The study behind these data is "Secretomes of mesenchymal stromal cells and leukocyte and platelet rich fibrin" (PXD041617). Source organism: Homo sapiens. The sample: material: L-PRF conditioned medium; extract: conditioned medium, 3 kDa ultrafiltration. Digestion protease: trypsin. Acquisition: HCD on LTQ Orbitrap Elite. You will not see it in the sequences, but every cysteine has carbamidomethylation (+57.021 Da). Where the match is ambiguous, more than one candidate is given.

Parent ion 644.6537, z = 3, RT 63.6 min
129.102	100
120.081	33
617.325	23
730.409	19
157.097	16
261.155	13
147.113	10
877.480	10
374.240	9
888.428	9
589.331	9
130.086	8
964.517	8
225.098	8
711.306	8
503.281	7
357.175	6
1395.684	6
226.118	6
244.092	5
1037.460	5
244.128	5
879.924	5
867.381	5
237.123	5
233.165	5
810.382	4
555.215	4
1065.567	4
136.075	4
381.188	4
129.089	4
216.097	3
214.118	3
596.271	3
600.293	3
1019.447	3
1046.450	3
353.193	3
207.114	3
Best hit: GVGVSHSQDTSFLNELNK, 99%
Modified residues: none
Formula: C82H130N24O30
Monoisotopic mass: 1930.9385 Da
Error: +0.4 ppm
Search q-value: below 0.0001
Protein match: Complement component C8 alpha chain (C8A, P07357)
Cleavage: one end was not made by the enzyme
Order not shown by the fragments: G1-V2, S5-H6, S7-D9
Peak labels:
129.102	100 <a2>
120.081	33 <imm. F>
617.325	23 <y5>
730.409	19 <y6>
157.097	16 <b2>
261.155	13 <y2>
147.113	10 <y1>
877.480	10 <y7>
374.240	9 <y3>
888.428	9 <y16++>
589.331	9 <none>
130.086	8 <y1-NH3>
964.517	8 <y8>
225.098	8 <int SH>
711.306	8 <none>
503.281	7 <y4>
357.175	6 <int LNE>
1395.684	6 <y12>
226.118	6 <none>
244.092	5 <int QD>
1037.460	5 <b11-H2O>
244.128	5 <y2-NH3>
879.924	5 <y16-NH3++>
867.381	5 <none>
237.123	5 <none>
233.165	5 <none>
810.382	4 <y14++>
555.215	4 <none>
1065.567	4 <y9>
136.075	4 <none>
381.188	4 <int GVSH>
129.089	4 <none>
216.097	3 <int SQ>
214.118	3 <b3>
596.271	3 <none>
600.293	3 <y5-NH3>
1019.447	3 <none>
1046.450	3 <none>
353.193	3 <none>
207.114	3 <none>